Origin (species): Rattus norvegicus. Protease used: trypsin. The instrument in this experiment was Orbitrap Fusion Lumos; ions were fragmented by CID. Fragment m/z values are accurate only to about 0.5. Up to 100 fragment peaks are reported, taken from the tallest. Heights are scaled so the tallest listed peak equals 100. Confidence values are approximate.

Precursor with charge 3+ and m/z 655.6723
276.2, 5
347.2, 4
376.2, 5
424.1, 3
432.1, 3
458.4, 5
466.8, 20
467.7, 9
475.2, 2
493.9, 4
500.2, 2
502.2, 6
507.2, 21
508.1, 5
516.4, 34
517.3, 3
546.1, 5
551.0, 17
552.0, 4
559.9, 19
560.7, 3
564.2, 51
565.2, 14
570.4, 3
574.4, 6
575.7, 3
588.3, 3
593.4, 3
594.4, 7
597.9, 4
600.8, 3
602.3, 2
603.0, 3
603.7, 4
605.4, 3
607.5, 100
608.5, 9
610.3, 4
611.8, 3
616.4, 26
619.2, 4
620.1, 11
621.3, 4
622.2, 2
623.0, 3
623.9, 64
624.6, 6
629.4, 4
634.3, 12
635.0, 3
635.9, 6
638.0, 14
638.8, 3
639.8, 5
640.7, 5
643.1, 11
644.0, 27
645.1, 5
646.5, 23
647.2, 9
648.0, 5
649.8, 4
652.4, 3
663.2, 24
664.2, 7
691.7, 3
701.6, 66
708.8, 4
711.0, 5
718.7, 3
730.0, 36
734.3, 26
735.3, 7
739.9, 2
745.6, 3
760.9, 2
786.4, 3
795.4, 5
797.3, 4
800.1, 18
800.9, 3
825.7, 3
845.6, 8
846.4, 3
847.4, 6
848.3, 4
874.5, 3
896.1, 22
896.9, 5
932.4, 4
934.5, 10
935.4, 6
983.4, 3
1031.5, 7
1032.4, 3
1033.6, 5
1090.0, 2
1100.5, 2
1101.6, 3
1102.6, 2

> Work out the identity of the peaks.
ion	m/z
y2	276.2
y3	347.2
b6 2+	466.8
y4	507.2
y4 M+1	508.1
b7 2+	516.4
b8-H2O 2+	551.0
b8 2+	559.9
y5	564.2
y5 M+1	565.2
b9-H2O 2+	607.5
b9 2+	616.4
b10-H2O 2+	643.1
y6	663.2
y6 M+1	664.2
b11 2+	701.6
b12 2+	730.0
y7	734.3
y7 M+1	735.3
b14 2+	845.6
y8	847.4
y8 M+1	848.3
b15 2+	896.1
b6	932.4
y9	934.5
y9 M+1	935.4
b7	1031.5
b7 M+1	1032.4
y10	1033.6

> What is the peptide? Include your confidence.
[+229.1629]-IAEQNM[+15.9949]VSIAVGC[+57.0215]ATR, firm, 99%

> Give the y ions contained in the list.
y2, y3, y4, y5, y6, y7, y8, y9 and y10.

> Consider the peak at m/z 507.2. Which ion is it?
The signal at m/z 507.2 corresponds to y4, namely the last 4 residues (CATR), charge 1+.